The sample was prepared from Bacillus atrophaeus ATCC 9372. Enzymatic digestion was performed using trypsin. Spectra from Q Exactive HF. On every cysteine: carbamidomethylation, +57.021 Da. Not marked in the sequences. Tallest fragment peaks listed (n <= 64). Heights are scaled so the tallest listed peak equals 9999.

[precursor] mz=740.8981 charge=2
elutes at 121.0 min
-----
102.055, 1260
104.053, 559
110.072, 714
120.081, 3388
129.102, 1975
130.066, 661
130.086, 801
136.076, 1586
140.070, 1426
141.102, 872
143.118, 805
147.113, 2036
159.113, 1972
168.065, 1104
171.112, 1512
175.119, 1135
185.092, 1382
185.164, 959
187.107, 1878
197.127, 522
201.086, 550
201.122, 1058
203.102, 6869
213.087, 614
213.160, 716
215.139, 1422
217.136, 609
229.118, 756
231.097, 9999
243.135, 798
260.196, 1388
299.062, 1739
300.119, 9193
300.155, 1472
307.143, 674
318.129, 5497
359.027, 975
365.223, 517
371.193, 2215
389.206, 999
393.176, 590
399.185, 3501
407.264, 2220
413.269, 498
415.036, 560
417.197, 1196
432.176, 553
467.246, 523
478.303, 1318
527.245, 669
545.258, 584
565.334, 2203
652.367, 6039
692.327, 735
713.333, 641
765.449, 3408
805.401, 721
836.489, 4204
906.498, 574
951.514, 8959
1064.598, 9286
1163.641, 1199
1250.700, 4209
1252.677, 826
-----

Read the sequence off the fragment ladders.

The precursor m/z of 740.8981 at charge 2+ translates to a neutral mass of 1479.782 Da.

With water plus a proton (19.018) as the starting point, the y ladder from the C-terminus reads:
y1 147.113: +128.095 = K
y2 260.196: +113.083 = L/I
y3 407.264: +147.068 = F
y4 478.303: +71.039 = A
y5 565.334: +87.031 = S
y6 652.367: +87.033 = S
y7 765.449: +113.082 = L/I
y8 836.489: +71.040 = A
y9 951.514: +115.025 = D
y10 1064.598: +113.084 = L/I
y12 1250.700: +186.102 = a gap, perhaps S + V
Whole peptide (MH+) minus the last y ion: 230.09 = a gap, perhaps E + T, or M + V

Take a proton (1.007) as the start and read the b series from the N-terminus:
b2 231.097: +230.090 = a gap, perhaps E + T, or M + V
b3 318.129: +87.032 = S
b4 417.197: +99.068 = V

The steps fix {230.090}SVLDALSSAFLK, where a mass stands for residues that they leave open. L is written for L/I.

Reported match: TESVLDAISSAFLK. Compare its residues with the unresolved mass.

TE accounts for the 230.090 gap (calc. 230.090).
The whole peptide comes to 1479.782 Da, against 1479.782 measured.

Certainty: confident, 99%
Explained peaks: b2 (231.097) | y10 (1064.598) | b3-H2O (300.119) | y9 (951.514) | a2 (203.102) | y6 (652.367) | b3 (318.129) | y12 (1250.700) | y8 (836.489) | b4-H2O (399.185) | y7 (765.449) | imm F (120.081) | y3 (407.264) | y5 (565.334) | y1 (147.113) | y1-H2O (129.102) | int(SV-CO) (159.113) | int(SV) (187.107) | int(LDA) (300.155) | y2 (260.196) | y4 (478.303) | imm E (102.055) | b4 (417.197) | int(IS) (201.122) | a4 (389.206) | int(VL-CO) (185.164) | y1-NH3 (130.086) | int(LD) (229.118) | int(VL) (213.160) | b2-H2O (213.087) | int(SSAF) (393.176)